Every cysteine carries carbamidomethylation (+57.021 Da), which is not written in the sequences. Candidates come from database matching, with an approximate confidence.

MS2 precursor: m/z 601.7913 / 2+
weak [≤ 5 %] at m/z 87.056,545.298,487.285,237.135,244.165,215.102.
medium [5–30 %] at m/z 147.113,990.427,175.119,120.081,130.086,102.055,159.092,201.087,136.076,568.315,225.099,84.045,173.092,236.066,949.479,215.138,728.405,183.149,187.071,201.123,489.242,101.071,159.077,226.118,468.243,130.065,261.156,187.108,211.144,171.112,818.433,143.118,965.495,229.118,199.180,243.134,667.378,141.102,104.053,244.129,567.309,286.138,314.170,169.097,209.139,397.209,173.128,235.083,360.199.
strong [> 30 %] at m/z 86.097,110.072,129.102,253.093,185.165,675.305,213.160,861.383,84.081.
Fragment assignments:
m/z 175.119: y1
m/z 360.199: y3
m/z 489.242: y4
m/z 675.305: y6
m/z 861.383: y7
m/z 990.427: y8
m/z 213.160: b2
m/z 185.165: a2
m/z 84.045: imm(E-H2O)
m/z 86.097: imm(L/I)
m/z 87.056: imm(N)
m/z 102.055: imm(E)
m/z 159.092: imm(W)
Leading candidate: VLEWGEENAR 99%
Molecular formula: C52H79N15O18
Theoretical neutral mass: 1201.5728 Da
Precursor error: -3.9 ppm
Intensity explained: 36%
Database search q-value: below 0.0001
From protein: S-adenosylmethionine-dependent methyltransferase domain-containing protein (MXAN_5117, Q1D252)
Residues: 188-197
Taxon: Myxococcus xanthus
Precursor neutral mass: 1201.568 Da

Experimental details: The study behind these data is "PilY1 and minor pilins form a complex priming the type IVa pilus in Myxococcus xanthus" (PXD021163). Sample source (organism): Myxococcus xanthus DK 1622. Experimental condition: strain: DK1622 derivative. The protease used was trypsin. Data acquired on Q Exactive.